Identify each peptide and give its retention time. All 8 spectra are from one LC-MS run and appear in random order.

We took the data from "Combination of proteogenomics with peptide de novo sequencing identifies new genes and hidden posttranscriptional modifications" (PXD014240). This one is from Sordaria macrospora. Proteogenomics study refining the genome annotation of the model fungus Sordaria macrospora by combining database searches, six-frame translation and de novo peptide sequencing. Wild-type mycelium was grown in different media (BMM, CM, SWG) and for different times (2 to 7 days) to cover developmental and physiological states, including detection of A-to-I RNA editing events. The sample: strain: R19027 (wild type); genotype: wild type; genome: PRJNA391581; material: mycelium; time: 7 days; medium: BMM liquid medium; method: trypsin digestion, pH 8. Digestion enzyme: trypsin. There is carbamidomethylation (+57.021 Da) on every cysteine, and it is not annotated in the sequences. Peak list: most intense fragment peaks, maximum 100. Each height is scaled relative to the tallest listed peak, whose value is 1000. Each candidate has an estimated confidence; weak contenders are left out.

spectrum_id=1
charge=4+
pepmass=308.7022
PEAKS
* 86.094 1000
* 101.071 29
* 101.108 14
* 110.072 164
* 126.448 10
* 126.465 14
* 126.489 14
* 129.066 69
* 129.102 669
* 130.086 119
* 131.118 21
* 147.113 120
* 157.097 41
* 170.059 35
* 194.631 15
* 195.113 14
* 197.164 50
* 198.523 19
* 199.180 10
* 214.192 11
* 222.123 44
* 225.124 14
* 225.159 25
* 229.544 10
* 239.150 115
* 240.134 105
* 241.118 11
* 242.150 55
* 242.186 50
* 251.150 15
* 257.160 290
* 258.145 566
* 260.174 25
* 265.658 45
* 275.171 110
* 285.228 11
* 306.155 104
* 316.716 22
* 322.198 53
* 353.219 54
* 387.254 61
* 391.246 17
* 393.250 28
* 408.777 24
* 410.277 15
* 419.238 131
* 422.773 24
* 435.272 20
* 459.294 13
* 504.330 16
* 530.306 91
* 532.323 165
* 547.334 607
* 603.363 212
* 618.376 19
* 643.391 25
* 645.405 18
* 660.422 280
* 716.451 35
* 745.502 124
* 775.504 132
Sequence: KLPAHLLALQK
Estimated probability: 99%
Explained peaks:
* 147.113 = y1
* 275.171 = y2
* 194.631 = y3++
* 459.294 = y4
* 242.186 = b2
* 410.277 = b4
* 547.334 = b5
* 660.422 = b6
* 387.254 = b7++
* 422.773 = b8++
* 129.102 = y1-H2O
* 130.086 = y1-NH3
* 257.160 = y2-H2O
* 258.145 = y2-NH3
* 225.159 = b2-NH3
* 393.250 = b4-NH3
* 530.306 = b5-NH3
* 265.658 = b5-NH3++
* 643.391 = b6-NH3
* 322.198 = b6-NH3++
* 101.108 = a1
* 214.192 = a2
* 242.150 = int LQ
* 251.150 = int HL
* 306.155 = int PAH
* 419.238 = int LPAH
* 435.272 = int AHLL
* 532.323 = int PAHLL
* 603.363 = int PAHLLA
* 86.094 = imm L/I
* 101.071 = imm Q
* 110.072 = imm H
Elution time: 28.6 minutes

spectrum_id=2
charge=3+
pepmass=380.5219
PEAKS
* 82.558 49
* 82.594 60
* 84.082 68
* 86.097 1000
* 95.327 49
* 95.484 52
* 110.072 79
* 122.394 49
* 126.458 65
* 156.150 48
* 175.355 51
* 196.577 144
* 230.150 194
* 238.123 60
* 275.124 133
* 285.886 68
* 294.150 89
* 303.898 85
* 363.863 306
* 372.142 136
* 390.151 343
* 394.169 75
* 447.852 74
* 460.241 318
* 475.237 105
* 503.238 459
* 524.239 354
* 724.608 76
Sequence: HHDIITEM(ox)K
Estimated probability: 99%
Explained peaks:
* 294.150 = y2
* 524.239 = y4
* 275.124 = b2
* 390.151 = b3
* 503.238 = b4
* 230.150 = y2-CH4SO
* 460.241 = y4-CH4SO
* 372.142 = b3-H2O
* 84.082 = imm K-NH3
* 86.097 = imm L/I
* 110.072 = imm H
Elution time: 3.5 minutes

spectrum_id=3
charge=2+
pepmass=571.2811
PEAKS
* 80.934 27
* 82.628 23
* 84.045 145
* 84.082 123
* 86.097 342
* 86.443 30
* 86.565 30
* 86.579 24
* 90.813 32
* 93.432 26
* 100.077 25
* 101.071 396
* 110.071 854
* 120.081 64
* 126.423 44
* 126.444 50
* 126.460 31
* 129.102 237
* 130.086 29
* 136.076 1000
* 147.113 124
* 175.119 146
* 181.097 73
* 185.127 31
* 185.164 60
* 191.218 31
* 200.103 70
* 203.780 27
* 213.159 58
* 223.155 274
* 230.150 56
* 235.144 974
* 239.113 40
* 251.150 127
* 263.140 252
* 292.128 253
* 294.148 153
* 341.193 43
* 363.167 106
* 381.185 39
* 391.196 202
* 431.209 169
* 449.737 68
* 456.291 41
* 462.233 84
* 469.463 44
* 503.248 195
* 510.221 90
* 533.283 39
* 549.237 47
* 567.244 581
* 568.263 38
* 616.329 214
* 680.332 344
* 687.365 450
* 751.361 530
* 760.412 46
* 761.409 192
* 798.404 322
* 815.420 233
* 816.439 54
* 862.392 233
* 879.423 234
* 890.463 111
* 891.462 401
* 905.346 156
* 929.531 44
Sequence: VYQALGSEM(ox)K
Estimated probability: 99%
Explained peaks:
* 147.113 = y1
* 294.148 = y2
* 510.221 = y4
* 567.244 = y5
* 680.332 = y6
* 751.361 = y7
* 879.423 = y8
* 263.140 = b2
* 391.196 = b3
* 462.233 = b4
* 129.102 = y1-H2O
* 130.086 = y1-NH3
* 230.150 = y2-CH4SO
* 503.248 = y5-CH4SO
* 549.237 = y5-H2O
* 616.329 = y6-CH4SO
* 687.365 = y7-CH4SO
* 815.420 = y8-CH4SO
* 862.392 = y8-NH3
* 431.209 = y8-H2O++
* 235.144 = a2
* 185.127 = int AL
* 200.103 = int QA
* 292.128 = int YQ
* 363.167 = int YQA
* 84.045 = imm E-H2O
* 84.082 = imm K-NH3
* 86.097 = imm L/I
* 101.071 = imm Q
* 136.076 = imm Y
Elution time: 14.7 minutes

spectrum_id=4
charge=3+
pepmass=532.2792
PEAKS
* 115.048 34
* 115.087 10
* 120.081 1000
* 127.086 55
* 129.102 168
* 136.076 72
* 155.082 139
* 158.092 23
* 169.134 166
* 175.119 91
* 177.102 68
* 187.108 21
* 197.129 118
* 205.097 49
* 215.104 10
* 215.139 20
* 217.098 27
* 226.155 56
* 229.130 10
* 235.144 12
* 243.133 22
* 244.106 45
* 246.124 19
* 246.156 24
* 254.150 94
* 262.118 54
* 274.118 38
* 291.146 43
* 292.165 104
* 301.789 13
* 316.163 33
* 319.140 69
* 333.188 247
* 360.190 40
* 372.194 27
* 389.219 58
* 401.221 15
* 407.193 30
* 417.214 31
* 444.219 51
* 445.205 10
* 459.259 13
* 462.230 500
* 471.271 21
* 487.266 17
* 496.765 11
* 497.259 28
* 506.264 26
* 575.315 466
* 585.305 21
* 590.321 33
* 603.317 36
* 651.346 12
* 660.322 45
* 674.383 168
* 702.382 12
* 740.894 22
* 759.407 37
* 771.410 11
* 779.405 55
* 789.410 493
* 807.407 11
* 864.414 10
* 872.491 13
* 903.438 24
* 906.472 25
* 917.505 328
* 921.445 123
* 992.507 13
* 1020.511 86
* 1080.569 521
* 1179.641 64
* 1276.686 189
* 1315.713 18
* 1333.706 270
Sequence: GGFGPVYKDVLESAR
Estimated probability: 99%
Explained peaks:
* 175.119 = y1
* 246.156 = y2
* 333.188 = y3
* 462.230 = y4
* 575.315 = y5
* 674.383 = y6
* 789.410 = y7
* 917.505 = y8
* 459.259 = y8++
* 1080.569 = y9
* 1179.641 = y10
* 590.321 = y10++
* 1276.686 = y11
* 1333.706 = y12
* 740.894 = y13++
* 262.118 = b3
* 319.140 = b4
* 921.445 = b9
* 1020.511 = b10
* 158.092 = y1-NH3
* 229.130 = y2-NH3
* 316.163 = y3-NH3
* 444.219 = y4-H2O
* 445.205 = y4-NH3
* 244.106 = b3-H2O
* 903.438 = b9-H2O
* 291.146 = a4
* 127.086 = int GP-CO
* 155.082 = int GP
* 169.134 = int PV-CO
* 177.102 = int GF-CO
* 187.108 = int DV-CO
* 197.129 = int PV
* 205.097 = int GF
* 215.104 = int DV
* 215.139 = int LE-CO
* 243.133 = int LE
* 254.150 = int GPV
* 292.165 = int YK
* 360.190 = int PVY
* 401.221 = int FGPV
* 407.193 = int YKD
* 417.214 = int GPVY
* 506.264 = int VYKD
* 603.317 = int PVYKD
* 702.382 = int PVYKDV
* 120.081 = imm F
* 136.076 = imm Y
Elution time: 49.4 minutes

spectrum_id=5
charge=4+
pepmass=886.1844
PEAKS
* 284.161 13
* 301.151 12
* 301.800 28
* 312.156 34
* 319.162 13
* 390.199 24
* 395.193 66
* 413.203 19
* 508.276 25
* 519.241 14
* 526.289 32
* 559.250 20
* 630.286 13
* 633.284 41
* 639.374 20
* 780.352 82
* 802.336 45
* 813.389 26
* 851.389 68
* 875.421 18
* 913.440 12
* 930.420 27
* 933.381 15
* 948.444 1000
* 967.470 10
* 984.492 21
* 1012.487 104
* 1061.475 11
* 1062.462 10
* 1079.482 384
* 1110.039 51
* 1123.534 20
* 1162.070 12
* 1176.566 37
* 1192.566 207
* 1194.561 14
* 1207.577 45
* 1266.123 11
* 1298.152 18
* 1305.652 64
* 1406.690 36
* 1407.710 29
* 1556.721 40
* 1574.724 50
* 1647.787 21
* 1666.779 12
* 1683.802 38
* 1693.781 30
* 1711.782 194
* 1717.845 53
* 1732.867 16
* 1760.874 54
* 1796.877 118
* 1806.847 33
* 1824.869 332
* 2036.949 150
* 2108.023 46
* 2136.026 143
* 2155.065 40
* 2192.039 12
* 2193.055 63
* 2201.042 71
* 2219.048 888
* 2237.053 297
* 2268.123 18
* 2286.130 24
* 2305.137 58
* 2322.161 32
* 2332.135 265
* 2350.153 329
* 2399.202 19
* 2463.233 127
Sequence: KGDVLM(ox)TNHPSYGGTHLPDVTLIMPAFNEAGDK
Estimated probability: 99%
Explained peaks:
* 319.162 = y3
* 390.199 = y4
* 519.241 = y5
* 633.284 = y6
* 780.352 = y7
* 851.389 = y8
* 948.444 = y9
* 1079.482 = y10
* 1192.566 = y11
* 1305.652 = y12
* 1406.690 = y13
* 1717.845 = y16
* 984.492 = y18++
* 301.151 = b3
* 875.421 = b8
* 1012.487 = b9
* 1574.724 = b15
* 1711.782 = b16
* 1824.869 = b17
* 2036.949 = b19
* 2136.026 = b20
* 2237.053 = b21
* 2350.153 = b22
* 2463.233 = b23
* 1061.475 = y10-H2O
* 1062.462 = y10-NH3
* 1556.721 = b15-H2O
* 1647.787 = b16-CH4SO
* 1693.781 = b16-H2O
* 1760.874 = b17-CH4SO
* 1806.847 = b17-H2O
* 2219.048 = b21-H2O
* 1110.039 = b21-H2O++
* 2332.135 = b22-H2O
* 1796.877 = a17
* 2108.023 = a20
* 2322.161 = a22
* 312.156 = int PDV
* 413.203 = int PDVT
* 526.289 = int PDVTL
* 559.250 = int PAFNE
* 630.286 = int PAFNEA
* 639.374 = int PDVTLI
Elution time: 67.5 minutes

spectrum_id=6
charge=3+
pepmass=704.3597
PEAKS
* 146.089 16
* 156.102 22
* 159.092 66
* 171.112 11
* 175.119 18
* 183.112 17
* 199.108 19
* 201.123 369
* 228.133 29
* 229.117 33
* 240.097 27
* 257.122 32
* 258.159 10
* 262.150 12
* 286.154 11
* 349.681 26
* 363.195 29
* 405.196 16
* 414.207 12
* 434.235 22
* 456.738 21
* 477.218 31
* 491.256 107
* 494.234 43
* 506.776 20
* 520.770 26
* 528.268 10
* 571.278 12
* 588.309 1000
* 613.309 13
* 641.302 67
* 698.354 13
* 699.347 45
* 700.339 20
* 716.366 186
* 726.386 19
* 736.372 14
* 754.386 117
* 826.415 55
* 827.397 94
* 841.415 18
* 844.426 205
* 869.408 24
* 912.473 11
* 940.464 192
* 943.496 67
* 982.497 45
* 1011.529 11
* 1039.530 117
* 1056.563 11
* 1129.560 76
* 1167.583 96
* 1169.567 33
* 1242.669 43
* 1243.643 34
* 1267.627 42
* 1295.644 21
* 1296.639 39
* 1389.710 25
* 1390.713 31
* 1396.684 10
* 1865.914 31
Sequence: DIPTGTHFLWVQQPGATSR
Estimated probability: 99%
Explained peaks:
* 175.119 = y1
* 262.150 = y2
* 363.195 = y3
* 434.235 = y4
* 491.256 = y5
* 588.309 = y6
* 716.366 = y7
* 844.426 = y8
* 943.496 = y9
* 1129.560 = y10
* 1389.710 = y12
* 229.117 = b2
* 869.408 = b8
* 982.497 = b9
* 698.354 = b12++
* 571.278 = y6-NH3
* 699.347 = y7-NH3
* 349.681 = y7-H2O++
* 826.415 = y8-H2O
* 827.397 = y8-NH3
* 414.207 = y8-NH3++
* 1865.914 = y17-NH3
* 201.123 = a2
* 841.415 = a8
* 171.112 = int PT-CO
* 199.108 = int PT
* 228.133 = int VQ
* 257.122 = int QQ
* 258.159 = int WV-CO
* 286.154 = int WV
* 494.234 = int PTGTH
* 641.302 = int PTGTHF
* 159.092 = imm W
* 1390.713 = y12 isotope
Elution time: 63.5 minutes

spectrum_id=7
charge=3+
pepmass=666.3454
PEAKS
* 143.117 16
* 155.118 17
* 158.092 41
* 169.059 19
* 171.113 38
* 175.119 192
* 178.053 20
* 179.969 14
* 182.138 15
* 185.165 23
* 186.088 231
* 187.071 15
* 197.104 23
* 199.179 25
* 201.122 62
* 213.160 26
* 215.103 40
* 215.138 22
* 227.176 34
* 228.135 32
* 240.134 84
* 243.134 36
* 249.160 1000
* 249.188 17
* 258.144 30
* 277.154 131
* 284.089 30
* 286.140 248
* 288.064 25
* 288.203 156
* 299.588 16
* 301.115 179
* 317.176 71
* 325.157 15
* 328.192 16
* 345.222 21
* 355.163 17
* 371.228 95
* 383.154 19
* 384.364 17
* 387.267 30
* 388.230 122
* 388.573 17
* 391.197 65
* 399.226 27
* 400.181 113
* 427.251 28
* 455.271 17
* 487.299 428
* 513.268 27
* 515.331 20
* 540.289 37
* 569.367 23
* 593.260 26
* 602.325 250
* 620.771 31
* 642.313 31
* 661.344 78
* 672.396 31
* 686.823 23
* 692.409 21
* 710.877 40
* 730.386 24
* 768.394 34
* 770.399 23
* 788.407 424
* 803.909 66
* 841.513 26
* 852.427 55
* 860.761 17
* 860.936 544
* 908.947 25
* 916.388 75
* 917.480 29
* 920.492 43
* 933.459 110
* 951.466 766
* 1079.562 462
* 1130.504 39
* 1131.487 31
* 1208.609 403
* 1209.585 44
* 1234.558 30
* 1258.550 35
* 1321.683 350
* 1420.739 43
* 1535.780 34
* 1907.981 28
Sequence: YINADVLEKYWDVGGVR
Estimated probability: 99%
Explained peaks:
* 175.119 = y1
* 388.230 = y4
* 487.299 = y5
* 602.325 = y6
* 788.407 = y7
* 951.466 = y8
* 1079.562 = y9
* 540.289 = y9++
* 1208.609 = y10
* 1321.683 = y11
* 661.344 = y11++
* 1420.739 = y12
* 710.877 = y12++
* 1535.780 = y13
* 768.394 = y13++
* 803.909 = y14++
* 860.936 = y15++
* 917.480 = y16++
* 277.154 = b2
* 391.197 = b3
* 158.092 = y1-NH3
* 770.399 = y7-H2O
* 933.459 = y8-H2O
* 852.427 = y15-NH3++
* 249.160 = a2
* 185.165 = int VL-CO
* 186.088 = int NA
* 187.071 = int AD
* 213.160 = int VL
* 215.103 = int DV
* 215.138 = int LE-CO
* 228.135 = int IN
* 240.134 = int EK-H2O
* 243.134 = int LE
* 258.144 = int EK
* 286.140 = int ADV
* 301.115 = int NAD
* 371.228 = int LEK
* 399.226 = int ADVL
* 400.181 = int NADV
Elution time: 73.4 minutes

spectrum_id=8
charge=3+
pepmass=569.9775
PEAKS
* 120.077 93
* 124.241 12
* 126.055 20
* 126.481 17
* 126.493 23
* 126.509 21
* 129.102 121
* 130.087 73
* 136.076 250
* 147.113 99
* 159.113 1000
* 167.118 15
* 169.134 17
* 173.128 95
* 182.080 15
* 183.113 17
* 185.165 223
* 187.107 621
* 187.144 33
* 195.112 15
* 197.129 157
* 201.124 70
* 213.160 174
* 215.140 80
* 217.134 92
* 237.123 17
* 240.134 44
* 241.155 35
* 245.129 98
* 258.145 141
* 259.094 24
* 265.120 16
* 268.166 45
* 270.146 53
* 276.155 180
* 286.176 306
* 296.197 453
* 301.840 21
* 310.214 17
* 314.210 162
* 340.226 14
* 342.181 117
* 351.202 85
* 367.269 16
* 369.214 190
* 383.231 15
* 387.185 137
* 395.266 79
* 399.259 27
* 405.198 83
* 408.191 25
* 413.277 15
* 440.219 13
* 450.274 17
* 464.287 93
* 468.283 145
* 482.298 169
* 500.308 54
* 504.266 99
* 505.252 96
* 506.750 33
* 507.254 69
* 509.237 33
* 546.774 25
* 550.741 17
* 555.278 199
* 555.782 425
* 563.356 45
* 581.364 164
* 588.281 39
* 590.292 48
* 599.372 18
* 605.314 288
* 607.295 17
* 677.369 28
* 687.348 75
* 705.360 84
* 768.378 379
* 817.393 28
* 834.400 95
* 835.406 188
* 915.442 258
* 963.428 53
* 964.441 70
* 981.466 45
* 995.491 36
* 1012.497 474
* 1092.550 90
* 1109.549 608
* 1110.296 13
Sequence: SVVITVPPFYTVEEK
Estimated probability: 99%
Explained peaks:
* 147.113 = y1
* 276.155 = y2
* 405.198 = y3
* 504.266 = y4
* 605.314 = y5
* 768.378 = y6
* 915.442 = y7
* 1012.497 = y8
* 506.750 = y8++
* 1109.549 = y9
* 555.278 = y9++
* 187.107 = b2
* 286.176 = b3
* 399.259 = b4
* 500.308 = b5
* 599.372 = b6
* 129.102 = y1-H2O
* 130.087 = y1-NH3
* 258.145 = y2-H2O
* 387.185 = y3-H2O
* 588.281 = y5-NH3
* 268.166 = b3-H2O
* 482.298 = b5-H2O
* 581.364 = b6-H2O
* 159.113 = a2
* 167.118 = int PP-CO
* 169.134 = int VP-CO
* 173.128 = int TV-CO
* 183.113 = int TV-H2O
* 185.165 = int VI-CO
* 187.144 = int IT-CO
* 195.112 = int PP
* 197.129 = int VP
* 201.124 = int TV
* 213.160 = int VI
* 215.140 = int IT
* 217.134 = int PF-CO
* 237.123 = int YT-CO
* 245.129 = int PF
* 259.094 = int EE
* 265.120 = int YT
* 342.181 = int PPF
* 408.191 = int PFY
* 413.277 = int VVIT
* 509.237 = int PFYT
* 705.360 = int PPFYTV
* 136.076 = imm Y
Elution time: 77.2 minutes